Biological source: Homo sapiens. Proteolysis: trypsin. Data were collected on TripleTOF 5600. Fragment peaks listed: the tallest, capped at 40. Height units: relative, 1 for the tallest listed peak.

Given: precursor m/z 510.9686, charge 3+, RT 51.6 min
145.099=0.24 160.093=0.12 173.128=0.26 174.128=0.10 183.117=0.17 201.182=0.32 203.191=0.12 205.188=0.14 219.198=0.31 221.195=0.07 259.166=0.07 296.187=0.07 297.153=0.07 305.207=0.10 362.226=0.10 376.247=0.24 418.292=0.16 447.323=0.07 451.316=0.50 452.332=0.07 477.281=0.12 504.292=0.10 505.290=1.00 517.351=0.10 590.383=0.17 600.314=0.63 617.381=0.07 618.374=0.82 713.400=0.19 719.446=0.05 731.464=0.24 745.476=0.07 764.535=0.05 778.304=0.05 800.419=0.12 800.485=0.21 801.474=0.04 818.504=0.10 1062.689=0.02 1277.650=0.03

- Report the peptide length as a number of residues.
  The peptide is 8 residues long.

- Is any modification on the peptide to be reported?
  Yes, list an iTRAQ 8-plex tag on the N-terminus, methylthio (MMTS) blocking on C7 and an iTRAQ 8-plex tag on K8.

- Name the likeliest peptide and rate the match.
  [iTRAQ8plex]-AEIISLC[Methylthio]K[iTRAQ8plex]
Confidence: 99%
Competing matches: none found

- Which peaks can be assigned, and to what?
  m/z 451.316: y1+
m/z 600.314: y2+
m/z 713.400: y3+
m/z 800.419: y4+
m/z 376.247: b1+
m/z 505.290: b2+
m/z 618.374: b3+
m/z 731.464: b4+
m/z 800.485: b5-H2O+
m/z 590.383: a3+

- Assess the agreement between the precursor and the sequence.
  Theoretical m/z 510.9663; mass error +4.5 ppm.

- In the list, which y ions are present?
  y1, y2, y3 and y4.

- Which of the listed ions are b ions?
  b1, b2, b3 and b4.

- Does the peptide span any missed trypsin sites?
  The peptide contains none.